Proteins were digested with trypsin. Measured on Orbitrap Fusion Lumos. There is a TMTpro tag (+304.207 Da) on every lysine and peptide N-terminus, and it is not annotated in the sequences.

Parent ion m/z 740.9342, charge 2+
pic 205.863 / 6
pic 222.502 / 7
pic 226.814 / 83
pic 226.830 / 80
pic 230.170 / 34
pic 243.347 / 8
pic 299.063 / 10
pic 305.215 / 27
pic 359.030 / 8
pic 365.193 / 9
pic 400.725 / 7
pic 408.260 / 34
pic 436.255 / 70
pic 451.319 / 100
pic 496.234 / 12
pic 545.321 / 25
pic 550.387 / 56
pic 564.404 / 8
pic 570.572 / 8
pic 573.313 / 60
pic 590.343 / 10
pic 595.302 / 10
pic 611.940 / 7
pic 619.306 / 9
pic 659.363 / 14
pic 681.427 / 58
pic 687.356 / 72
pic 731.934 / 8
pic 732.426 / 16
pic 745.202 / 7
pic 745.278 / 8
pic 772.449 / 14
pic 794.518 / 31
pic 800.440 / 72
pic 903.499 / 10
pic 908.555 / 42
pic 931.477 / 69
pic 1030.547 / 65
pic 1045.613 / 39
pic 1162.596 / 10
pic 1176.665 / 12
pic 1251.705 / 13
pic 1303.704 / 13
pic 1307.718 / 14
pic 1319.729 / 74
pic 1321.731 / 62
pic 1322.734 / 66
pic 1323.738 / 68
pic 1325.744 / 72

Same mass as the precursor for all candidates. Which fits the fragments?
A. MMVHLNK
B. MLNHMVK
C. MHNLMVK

Candidate C, MHNLMVK. The number of matched b and y ions is 5 for A, 9 for B and 13 for C.

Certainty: near certain, 99%
Labelled peaks: [(305.215, "tag ion"), (365.193, "int. HNL"), (400.725, "b4^2"), (408.260, "a1"), (436.255, "b1"), (451.319, "y1"), (496.234, "int. HNLM"), (545.321, "a2"), (550.387, "y2"), (573.313, "b2"), (659.363, "a3"), (681.427, "y3"), (687.356, "b3"), (731.934, "prec-18^2"), (732.426, "prec-17^2"), (772.449, "a4"), (794.518, "y4"), (800.440, "b4"), (908.555, "y5"), (931.477, "b5"), (1030.547, "b6"), (1045.613, "y6")]